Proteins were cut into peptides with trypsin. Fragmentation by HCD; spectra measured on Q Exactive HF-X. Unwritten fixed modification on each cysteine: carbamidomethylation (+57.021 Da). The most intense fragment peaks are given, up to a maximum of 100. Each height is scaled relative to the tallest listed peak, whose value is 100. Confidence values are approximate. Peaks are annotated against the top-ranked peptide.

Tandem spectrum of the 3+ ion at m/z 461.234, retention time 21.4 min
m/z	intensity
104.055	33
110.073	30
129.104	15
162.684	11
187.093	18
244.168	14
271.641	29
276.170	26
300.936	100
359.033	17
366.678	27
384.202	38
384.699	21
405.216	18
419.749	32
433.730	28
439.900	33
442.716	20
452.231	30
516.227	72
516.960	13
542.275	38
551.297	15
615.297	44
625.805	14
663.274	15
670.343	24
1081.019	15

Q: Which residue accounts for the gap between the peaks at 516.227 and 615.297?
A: That is a gap of 99.070, so it matches valine (V) (residue mass 99.068).

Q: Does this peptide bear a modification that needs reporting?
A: Yes, the peptide bears oxidation on M1.

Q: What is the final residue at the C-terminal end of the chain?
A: Arginine, i.e. R.

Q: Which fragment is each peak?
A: 276.170 -> y2 | 405.216 -> y3 | 542.275 -> y4 | 271.641 -> y4++ | 670.343 -> y5 | 384.202 -> y6++ | 433.730 -> y7++ | 516.227 -> b4 | 615.297 -> b5 | 452.231 -> b4-CH4SO | 439.900 -> p-CH4SO+++ | 104.055 -> immonium M | 110.073 -> immonium H

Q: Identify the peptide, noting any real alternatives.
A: M(ox)RPDVPQHETR (confident)

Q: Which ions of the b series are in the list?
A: b4 and b5.

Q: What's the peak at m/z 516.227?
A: m/z 516.227 is due to b4, that is, the first 4 residues (MRPD), charge 1+.

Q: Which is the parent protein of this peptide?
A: Acetyltransferase (CNY62_03100, A0A291KJG0, Brochothrix thermosphacta), residues 225 to 235 (shared; other genes: 1).

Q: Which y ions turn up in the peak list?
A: y2, y3, y4, y5, y6 and y7.